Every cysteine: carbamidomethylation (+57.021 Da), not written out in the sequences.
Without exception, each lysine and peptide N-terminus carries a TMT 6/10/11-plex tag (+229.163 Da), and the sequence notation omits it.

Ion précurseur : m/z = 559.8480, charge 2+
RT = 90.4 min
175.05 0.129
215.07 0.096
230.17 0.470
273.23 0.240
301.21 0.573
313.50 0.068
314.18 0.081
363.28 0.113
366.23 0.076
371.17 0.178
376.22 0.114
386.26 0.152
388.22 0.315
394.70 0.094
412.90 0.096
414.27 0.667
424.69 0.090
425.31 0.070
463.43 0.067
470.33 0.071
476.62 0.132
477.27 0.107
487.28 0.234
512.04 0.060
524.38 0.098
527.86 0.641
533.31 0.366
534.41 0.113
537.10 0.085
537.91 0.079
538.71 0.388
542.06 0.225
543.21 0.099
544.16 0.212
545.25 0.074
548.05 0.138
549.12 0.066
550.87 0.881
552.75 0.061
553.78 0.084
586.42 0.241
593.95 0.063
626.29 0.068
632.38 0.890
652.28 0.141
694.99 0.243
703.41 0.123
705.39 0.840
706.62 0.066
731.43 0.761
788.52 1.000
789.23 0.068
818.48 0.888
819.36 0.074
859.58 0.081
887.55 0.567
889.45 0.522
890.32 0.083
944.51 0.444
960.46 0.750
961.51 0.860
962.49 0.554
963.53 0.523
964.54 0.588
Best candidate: ALFAVGVGR
Est. probability: 99%
Alternative assignments: -
Mods: only the fixed ones; Chemical formula: C49[13C]4H88N13[15N]O12; Calculated monoisotopic mass: 1117.6811 Da; Explained intensity: 53%; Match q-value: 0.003; Protein match: Histone-lysine N-methyltransferase 2D (KMT2D, O14686); Protein positions: 1788-1796; Neutral mass: 1117.681 Da; Residues the ladder does not order: F3-A4
Explained peaks: 175.05 (y1); 215.07 (y2-NH3); 273.23 (a1); 301.21 (b1); 314.18 (y3-NH3); 371.17 (y4-NH3); 386.26 (a2); 388.22 (y4); 414.27 (b2); 470.33 (y5-NH3); 487.28 (y5); 533.31 (a3); 550.87 (precursor-H2O²⁺); 632.38 (b4); 703.41 (a5); 705.39 (y7); 731.43 (b5); 788.52 (b6); 818.48 (y8); 819.36 (y8 13C); 859.58 (a7); 887.55 (b7); 944.51 (b8)

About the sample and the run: Biological source: Homo sapiens. Experimental condition: run type: fraction series; strain: Jurkat; material: cells; health: T-cell acute lymphoblastic leukemia cell line; time: 4 hours; tmt channels: vehicle (DMSO) x3, ALV1 1 µM, ALV2 1 µM; fraction: 6. The sample was digested using trypsin. Instrument: Orbitrap Fusion Lumos; fragmentation: CID. Fragment masses are of low resolution, good to about 0.5 m/z.